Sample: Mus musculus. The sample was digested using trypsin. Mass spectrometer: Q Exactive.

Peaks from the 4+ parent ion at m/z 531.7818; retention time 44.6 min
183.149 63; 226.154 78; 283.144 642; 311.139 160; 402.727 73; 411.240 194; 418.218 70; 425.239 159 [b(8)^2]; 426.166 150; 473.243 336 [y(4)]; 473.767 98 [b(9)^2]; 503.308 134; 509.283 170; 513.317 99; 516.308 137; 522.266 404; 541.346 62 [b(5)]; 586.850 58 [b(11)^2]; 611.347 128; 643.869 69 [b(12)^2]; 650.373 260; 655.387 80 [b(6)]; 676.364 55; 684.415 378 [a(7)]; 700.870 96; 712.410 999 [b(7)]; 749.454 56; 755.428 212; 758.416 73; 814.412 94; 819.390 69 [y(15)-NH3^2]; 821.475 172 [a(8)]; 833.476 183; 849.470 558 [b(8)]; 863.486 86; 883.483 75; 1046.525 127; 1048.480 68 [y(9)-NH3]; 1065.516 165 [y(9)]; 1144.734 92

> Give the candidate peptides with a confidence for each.
SRLLANGHPILNNNHPKND
Probability: 99%

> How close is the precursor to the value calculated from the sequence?
That is an error of -0.2 ppm, since the calculated m/z is 531.7819.

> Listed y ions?
y4 and y9.

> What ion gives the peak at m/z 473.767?
m/z 473.767 = b(9)^2; the first 9 residues (SRLLANGHP), charge 2+.

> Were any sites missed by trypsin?
The missed-cleavage count is 2, with no cut after R2 and K17.